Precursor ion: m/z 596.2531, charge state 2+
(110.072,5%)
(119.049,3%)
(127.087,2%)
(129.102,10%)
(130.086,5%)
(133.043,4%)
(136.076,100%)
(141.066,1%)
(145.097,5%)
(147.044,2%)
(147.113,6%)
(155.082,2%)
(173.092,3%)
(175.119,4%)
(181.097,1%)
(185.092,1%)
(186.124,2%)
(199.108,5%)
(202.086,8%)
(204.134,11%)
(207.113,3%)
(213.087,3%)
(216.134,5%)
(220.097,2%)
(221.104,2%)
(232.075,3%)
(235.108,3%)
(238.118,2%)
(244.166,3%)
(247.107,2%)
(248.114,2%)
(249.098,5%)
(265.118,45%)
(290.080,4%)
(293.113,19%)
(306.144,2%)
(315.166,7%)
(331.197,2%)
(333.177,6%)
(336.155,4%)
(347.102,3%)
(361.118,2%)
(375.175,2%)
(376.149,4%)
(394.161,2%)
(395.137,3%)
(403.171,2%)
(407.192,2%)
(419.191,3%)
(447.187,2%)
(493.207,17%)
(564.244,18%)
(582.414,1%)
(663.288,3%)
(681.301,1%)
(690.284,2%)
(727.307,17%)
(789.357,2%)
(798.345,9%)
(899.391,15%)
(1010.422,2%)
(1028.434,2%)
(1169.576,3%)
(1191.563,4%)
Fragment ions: y1+ 147.11; y2+ 204.13; y3+ 333.18; y4+ 493.21; y5+ 564.24; y6+ 727.31; y7+ 798.35; y8+ 899.39; y9+ 1028.43; b2+ 293.11; b3+ 394.16; y1-H2O+ 129.10; y1-NH3+ 130.09; y2-H2O+ 186.12; y3-H2O+ 315.17; y9-H2O+ 1010.42; b3-H2O+ 376.15; b4-H2O+ 447.19; a2+ 265.12; internal TA-CO 145.10; internal TA-H2O 155.08; internal TA 173.09; internal AY-CO 207.11; internal AC(+57.02) 232.08; internal AY 235.11; internal C(+57.02)E 290.08; internal AYA 306.14; internal TAY 336.16; internal C(+57.02)EG 347.10; internal AC(+57.02)E 361.12; internal YAC(+57.02) 395.14; internal TAYA 407.19; C(cam) immonium 133.04; Y immonium 136.08
Suggested sequence: YETAYAC(+57.02)EGK
How sure: almost certain, 99%
Other possibilities: none found
Mods: carbamidomethylation on C7
Elemental formula: C51H74N12O19S
Precursor mass error: +0.2 ppm
Share of listed intensity explained: 80%
Cleavages seen: 9 of 9
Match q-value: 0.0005
Observed mass: 1190.492 Da
Residues whose order the peaks leave open: none

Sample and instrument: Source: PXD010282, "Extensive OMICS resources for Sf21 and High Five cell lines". Species in the dataset: Spodoptera frugiperda and Trichoplusia ni. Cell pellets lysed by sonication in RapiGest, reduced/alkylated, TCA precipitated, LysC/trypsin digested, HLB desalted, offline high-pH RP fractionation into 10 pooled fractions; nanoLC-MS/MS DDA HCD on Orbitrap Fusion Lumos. Sample conditions: strain: Sf21; material: cells; extract: tryptic peptides, high pH reversed-phase prefractionated; method: MaxQuant Andromeda peak list, HCD FTMS. Digest: trypsin. Multiply charged fragments may be listed at their singly charged m/z, since the data were charge-deconvoluted.